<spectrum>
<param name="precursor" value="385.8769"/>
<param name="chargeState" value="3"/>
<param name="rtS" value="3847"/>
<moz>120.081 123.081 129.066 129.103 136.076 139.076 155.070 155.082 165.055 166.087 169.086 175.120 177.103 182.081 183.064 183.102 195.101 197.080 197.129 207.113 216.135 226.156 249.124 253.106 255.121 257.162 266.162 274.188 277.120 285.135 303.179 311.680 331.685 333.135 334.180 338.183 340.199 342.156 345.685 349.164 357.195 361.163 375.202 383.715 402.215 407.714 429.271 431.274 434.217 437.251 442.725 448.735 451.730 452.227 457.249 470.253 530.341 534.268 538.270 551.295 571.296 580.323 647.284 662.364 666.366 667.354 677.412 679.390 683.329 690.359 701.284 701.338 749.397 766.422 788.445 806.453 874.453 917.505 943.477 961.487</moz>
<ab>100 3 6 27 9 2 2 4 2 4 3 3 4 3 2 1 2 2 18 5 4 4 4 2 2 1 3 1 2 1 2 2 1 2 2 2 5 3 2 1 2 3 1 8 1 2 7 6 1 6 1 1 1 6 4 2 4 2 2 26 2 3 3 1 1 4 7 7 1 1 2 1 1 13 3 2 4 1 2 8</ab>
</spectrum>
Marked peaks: 274.188 y2, 437.251 y3, 551.295 y4, 679.390 y5, 340.199 y5(2+), 766.422 y6, 383.715 y6(2+), 457.249 y7(2+), 257.162 y2-17, 534.268 y4-17, 662.364 y5-17, 331.685 y5-17(2+), 749.397 y6-17, 375.202 y6-17(2+), 448.735 y7-17(2+), 216.135 internal SK, 434.217 internal NYR, 120.081 imm(F), 136.076 imm(Y)
Best hit: EIFSKNYRV - 99%
Calculated monoisotopic mass: 1154.6084 Da
Matched intensity: 48%
Bonds covered: 6 of 8
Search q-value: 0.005
Protein: DNA-directed RNA polymerase III subunit RPC5 (POLR3E, Q9NVU0)

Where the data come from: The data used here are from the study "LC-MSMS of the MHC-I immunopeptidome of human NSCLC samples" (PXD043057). Derived from Homo sapiens. The sample: material: lung tumor tissue; clinical group: non-small cell lung carcinoma; extract: MHC class I immunoprecipitation (W6/32), eluted peptides. The experiment did not involve protease digestion of the sample. Acquisition was done on orbitrap.